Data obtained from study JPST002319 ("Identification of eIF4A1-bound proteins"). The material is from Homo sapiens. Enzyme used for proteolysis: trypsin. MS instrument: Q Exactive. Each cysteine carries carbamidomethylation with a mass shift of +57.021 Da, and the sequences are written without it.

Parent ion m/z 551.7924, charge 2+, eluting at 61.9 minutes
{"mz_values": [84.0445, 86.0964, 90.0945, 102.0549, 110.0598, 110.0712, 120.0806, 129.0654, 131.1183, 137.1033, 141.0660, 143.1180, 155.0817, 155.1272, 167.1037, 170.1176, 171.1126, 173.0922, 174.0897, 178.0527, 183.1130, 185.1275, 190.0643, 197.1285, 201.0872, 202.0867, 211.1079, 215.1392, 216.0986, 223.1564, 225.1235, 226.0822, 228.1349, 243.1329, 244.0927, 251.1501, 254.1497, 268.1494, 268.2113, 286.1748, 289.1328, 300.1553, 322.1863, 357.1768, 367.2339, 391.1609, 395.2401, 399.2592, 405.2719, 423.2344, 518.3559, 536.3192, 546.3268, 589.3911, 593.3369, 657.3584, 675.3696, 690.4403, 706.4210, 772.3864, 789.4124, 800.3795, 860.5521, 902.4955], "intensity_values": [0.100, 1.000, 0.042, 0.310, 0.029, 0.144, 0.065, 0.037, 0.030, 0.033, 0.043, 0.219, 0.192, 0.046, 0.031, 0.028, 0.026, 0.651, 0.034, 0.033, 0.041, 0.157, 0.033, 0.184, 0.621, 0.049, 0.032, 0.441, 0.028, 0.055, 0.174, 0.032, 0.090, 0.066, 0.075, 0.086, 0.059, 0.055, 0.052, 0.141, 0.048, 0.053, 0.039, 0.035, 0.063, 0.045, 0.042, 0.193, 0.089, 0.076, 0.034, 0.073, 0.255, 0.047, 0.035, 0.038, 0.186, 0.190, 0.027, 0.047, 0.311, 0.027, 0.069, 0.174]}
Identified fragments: 84.0445 imm E-H2O | 86.0964 imm L/I | 102.0549 imm E | 120.0806 imm F | 173.0922 a2 | 185.1275 y1 | 197.1285 internal-LT-H2O | 201.0872 b2 | 215.1392 internal-LT | 216.0986 internal-NE-CO | 225.1235 internal-EL-H2O | 226.0822 internal-NE-H2O | 228.1349 internal-LN | 243.1329 internal-EL | 244.0927 internal-NE | 286.1748 y2 | 357.1768 internal-ELN | 391.1609 internal-NEF | 399.2592 y3 | 546.3268 y4 | 657.3584 y5-H2O | 675.3696 y5 | 772.3864 y6-NH3 | 789.4124 y6 | 800.3795 b7-NH3 | 902.4955 y7
Top candidate: AELNEFLTR[Label:13C(6)15N(4)]
Conf.: 99%
Elemental formula: C42[13C]6H77N9[15N]4O16; Precursor error: +0.8 ppm; Explained intensity: 70%; Bonds covered: 7 of 8; Source protein: Small ribosomal subunit protein uS3 (RPS3, P23396); Organism: Homo sapiens